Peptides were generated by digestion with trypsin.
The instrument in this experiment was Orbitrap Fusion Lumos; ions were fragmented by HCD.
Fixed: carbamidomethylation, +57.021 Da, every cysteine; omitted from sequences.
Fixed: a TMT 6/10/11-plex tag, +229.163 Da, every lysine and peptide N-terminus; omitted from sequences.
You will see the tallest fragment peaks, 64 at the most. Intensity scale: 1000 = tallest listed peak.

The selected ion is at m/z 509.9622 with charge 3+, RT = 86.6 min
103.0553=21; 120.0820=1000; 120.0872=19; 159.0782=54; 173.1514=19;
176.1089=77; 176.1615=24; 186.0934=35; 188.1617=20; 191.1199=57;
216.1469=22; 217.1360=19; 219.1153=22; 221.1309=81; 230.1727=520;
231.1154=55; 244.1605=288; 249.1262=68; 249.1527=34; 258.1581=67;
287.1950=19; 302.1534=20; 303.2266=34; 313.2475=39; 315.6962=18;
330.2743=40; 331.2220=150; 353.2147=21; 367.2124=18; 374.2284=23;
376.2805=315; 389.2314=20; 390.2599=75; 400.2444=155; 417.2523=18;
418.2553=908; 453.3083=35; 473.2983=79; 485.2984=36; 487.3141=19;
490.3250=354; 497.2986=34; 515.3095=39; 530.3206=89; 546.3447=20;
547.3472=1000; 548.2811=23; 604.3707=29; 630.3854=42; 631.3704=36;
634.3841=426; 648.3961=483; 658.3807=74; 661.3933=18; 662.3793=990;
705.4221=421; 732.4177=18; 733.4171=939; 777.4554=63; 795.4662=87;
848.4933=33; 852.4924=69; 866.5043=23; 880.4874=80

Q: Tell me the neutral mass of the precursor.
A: Taking the proton mass 1.00728 off the m/z and then multiplying by 3 gives 1526.865 Da.

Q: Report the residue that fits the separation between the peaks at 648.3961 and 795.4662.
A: Difference 147.0701, in line with phenylalanine (F) (residue mass 147.0684).

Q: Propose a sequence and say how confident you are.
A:
#1 TSPFAFTGNK	99%

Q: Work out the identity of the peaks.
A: F immonium at 120.0820, y3 at 547.3472, b4 at 662.3793, b5 at 733.4171, b2 at 418.2553, whole tag at 230.1727, y4 at 648.3961, a4 at 634.3841, a5 at 705.4221, y2 at 490.3250, y1 at 376.2805, b2-H2O at 400.2444, b1 at 331.2220, y3-NH3 at 530.3206, y5 at 795.4662, internal FT-CO at 221.1309, b6 at 880.4874, y2-NH3 at 473.2983, a2 at 390.2599, a6 at 852.4924, internal FT at 249.1262, y5-H2O at 777.4554, internal FA-CO at 191.1199, internal FT-H2O at 231.1154, internal TG at 159.0782, y4-H2O at 630.3854, b3 at 515.3095, y4-NH3 at 631.3704, a1 at 303.2266, b3-H2O at 497.2986, y6-H2O at 848.4933, y6 at 866.5043, internal FA at 219.1153, y5-H2O++ at 389.2314, a3 at 487.3141, y4-H2O++ at 315.6962